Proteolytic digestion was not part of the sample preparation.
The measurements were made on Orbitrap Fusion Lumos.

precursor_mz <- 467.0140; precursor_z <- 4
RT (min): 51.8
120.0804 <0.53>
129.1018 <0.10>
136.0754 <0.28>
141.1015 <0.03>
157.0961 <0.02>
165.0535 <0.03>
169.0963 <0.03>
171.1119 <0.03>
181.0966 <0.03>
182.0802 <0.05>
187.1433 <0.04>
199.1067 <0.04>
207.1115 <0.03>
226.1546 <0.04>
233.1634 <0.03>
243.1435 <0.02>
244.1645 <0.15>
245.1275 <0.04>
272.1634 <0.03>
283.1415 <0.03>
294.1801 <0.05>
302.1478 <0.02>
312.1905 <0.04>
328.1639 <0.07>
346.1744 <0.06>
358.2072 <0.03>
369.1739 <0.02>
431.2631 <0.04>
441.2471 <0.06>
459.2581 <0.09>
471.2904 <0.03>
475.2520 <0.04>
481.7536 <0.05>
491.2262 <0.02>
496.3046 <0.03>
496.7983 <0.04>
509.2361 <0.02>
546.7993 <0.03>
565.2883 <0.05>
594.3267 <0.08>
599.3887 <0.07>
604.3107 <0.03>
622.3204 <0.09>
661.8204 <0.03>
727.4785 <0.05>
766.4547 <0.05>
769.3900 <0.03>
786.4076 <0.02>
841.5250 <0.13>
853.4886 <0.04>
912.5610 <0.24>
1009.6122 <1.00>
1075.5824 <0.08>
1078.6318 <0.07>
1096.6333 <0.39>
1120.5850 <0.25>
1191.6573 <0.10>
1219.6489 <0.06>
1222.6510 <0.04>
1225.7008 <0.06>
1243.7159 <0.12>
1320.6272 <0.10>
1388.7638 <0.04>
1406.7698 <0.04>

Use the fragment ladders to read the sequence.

In neutral form, the 4+ precursor at m/z 467.0140 has a mass of 1864.027 Da.

Start at 19.018 (water plus a proton) and follow the y series from the C-terminus:
y2 244.1645: +225.1467 = a gap (could be K + P, in either order)
y3 358.2072: +114.0427 = N
y4 471.2904: +113.0832 = L/I
y5 599.3887: +128.0983 = K
y6 727.4785: +128.0898 = K
y7 841.5250: +114.0465 = N
y8 912.5610: +71.0360 = A
y9 1009.6122: +97.0512 = P
y10 1096.6333: +87.0211 = S
y11 1243.7159: +147.0826 = F
y12 1406.7698: +163.0539 = Y
Between the last y ion and the whole peptide (MH+): 458.26 = residues left unassigned

With a proton (1.007) as the starting point, the b ladder from the N-terminus reads:
b2 245.1275: +244.1202 = a gap (could be F + P, or L/I + M, in either order)
b3 346.1744: +101.0469 = T
b4 459.2581: +113.0837 = L/I
b5 622.3204: +163.0623 = Y
b6 769.3900: +147.0696 = F

The steps fix <244.1202>TLYFSPANKKLN<225.1467>, where a mass stands for residues that they leave open. Leu and Ile weigh the same, so both are written L.

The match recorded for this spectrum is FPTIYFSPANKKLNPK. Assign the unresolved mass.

FP accounts for the 244.1202 gap (calc. 244.121).
PK accounts for the 225.1467 gap (calc. 225.148).
Total: 1864.025 Da calculated, 1864.027 Da from the precursor.

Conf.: 99%
Interpreted peaks:
m/z 244.1645: y2
m/z 358.2072: y3
m/z 471.2904: y4
m/z 599.3887: y5
m/z 727.4785: y6
m/z 841.5250: y7
m/z 912.5610: y8
m/z 1009.6122: y9
m/z 1096.6333: y10
m/z 1243.7159: y11
m/z 1406.7698: y12
m/z 245.1275: b2
m/z 346.1744: b3
m/z 459.2581: b4
m/z 622.3204: b5
m/z 769.3900: b6
m/z 129.1018: y1-18
m/z 226.1546: y2-18
m/z 496.7983: y9-17^2
m/z 1078.6318: y10-18
m/z 1225.7008: y11-18
m/z 1388.7638: y12-18
m/z 328.1639: b3-18
m/z 441.2471: b4-18
m/z 604.3107: b5-18
m/z 431.2631: a4
m/z 594.3267: a5
m/z 141.1015: PA-28 internal
m/z 169.0963: PA internal
m/z 171.1119: PT-28 internal
m/z 181.0966: PT-18 internal
m/z 199.1067: PT internal
m/z 243.1435: NK internal
m/z 283.1415: PAN internal
m/z 294.1801: PTI-18 internal
m/z 312.1905: PTI internal
m/z 475.2520: PTIY internal
m/z 120.0804: imm. F
m/z 136.0754: imm. Y